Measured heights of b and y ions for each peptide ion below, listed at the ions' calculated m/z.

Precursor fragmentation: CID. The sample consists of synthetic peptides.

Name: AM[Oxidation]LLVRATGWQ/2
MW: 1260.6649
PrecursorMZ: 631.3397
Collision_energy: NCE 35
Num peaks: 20
219.080 12 b2
332.164 21 b3
333.156 17 y2
390.177 22 y3
445.248 17 b4
491.225 25 y4
522.303 10 y9++
544.316 51 b5
558.305 46 b10++
562.262 12 y5
595.821 6 y10++
700.417 22 b6
718.363 51 y6
771.455 40 b7
817.432 51 y7
872.502 100 b8
929.524 30 b9
930.516 39 y8
1043.600 33 y9
1115.603 84 b10

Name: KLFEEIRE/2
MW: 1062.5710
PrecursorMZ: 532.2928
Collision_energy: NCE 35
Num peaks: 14
242.186 7 b2
304.162 4 y2
389.255 4 b3
411.703 2 y6++
417.246 31 y3
458.766 21 b7++
468.245 19 y7++
518.297 5 b4
546.288 16 y4
647.340 12 b5
675.331 24 y5
760.424 3 b6
822.399 100 y6
935.483 61 y7

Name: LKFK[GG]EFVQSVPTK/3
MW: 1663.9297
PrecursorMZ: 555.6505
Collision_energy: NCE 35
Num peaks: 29
242.186 17 b2
248.160 4 y2
316.200 4 b4++
330.190 15 y6++
345.213 39 y3
379.724 16 y7++
380.721 6 b5++
389.255 4 b3
444.282 21 y4
453.258 11 y8++
454.255 28 b6++
503.790 66 b7++
517.779 33 y9++
531.314 85 y5
567.819 19 b8++
611.335 19 b9++
631.393 24 b4
638.848 8 y10++
659.372 100 y6
660.869 65 b10++
709.396 1 b11++
712.383 85 y11++
758.441 14 y7
760.435 33 b5
776.430 9 y12++
905.509 4 y8
907.504 13 b6
1006.572 8 b7
1034.552 1 y9

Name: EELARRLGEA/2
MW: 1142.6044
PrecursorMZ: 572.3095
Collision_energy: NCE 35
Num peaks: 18
259.092 7 b2
276.119 2 y3
300.161 1 b5++
351.206 4 y6++
372.177 2 b3
378.212 11 b6++
386.725 4 y7++
389.203 2 y4
434.754 7 b7++
443.214 100 b4
463.264 18 b8++
507.788 90 y9++
527.786 77 b9++
545.304 19 y5
599.315 5 b5
701.405 2 y6
755.416 23 b6
868.500 13 b7

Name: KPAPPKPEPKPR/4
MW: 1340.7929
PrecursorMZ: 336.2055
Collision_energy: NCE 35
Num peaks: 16
226.155 6 b2
249.163 100 y4++
272.172 14 y2
297.192 2 b3
349.210 14 y9+++
357.550 2 b10+++
362.211 10 y6++
372.889 1 y10+++
400.267 2 y3
405.240 77 y11+++
423.248 29 b8++
474.785 3 y8++
491.298 2 b5
497.319 2 y4
523.311 12 y9++
558.830 1 y10++

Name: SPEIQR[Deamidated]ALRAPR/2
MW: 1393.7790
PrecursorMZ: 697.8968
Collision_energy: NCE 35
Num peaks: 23
272.172 8 y2
314.135 12 b3
342.219 1 y6++
343.209 25 y3
427.219 8 b4
499.310 4 y4
526.796 10 b9++
541.333 71 y9++
555.277 11 b5
562.315 6 b10++
605.854 26 y10++
610.841 3 b11++
612.394 9 y5
654.381 12 y11++
683.431 100 y6
783.400 2 b7
840.516 2 y7
896.484 4 b8
968.575 2 y8
1052.585 11 b9
1081.659 6 y9
1123.622 15 b10
1220.675 7 b11

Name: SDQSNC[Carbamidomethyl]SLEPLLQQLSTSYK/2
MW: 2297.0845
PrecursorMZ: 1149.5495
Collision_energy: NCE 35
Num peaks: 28
397.208 2 y3
498.256 3 y4
532.200 2 b5
585.288 8 y5
692.230 3 b6
698.372 5 y6
826.430 10 y7
892.346 5 b8
940.975 3 y16++
954.489 17 y8
984.491 3 y17++
1021.389 24 b9
1048.520 3 y18++
1067.573 12 y9
1118.442 2 b10
1180.657 1 y10
1231.526 5 b11
1277.710 100 y11
1344.610 10 b12
1406.753 32 y12
1472.669 5 b13
1519.837 6 y13
1600.727 3 b14
1606.869 8 y14
1713.811 6 b15
1766.899 4 y15
1800.843 2 b16
1901.891 2 b17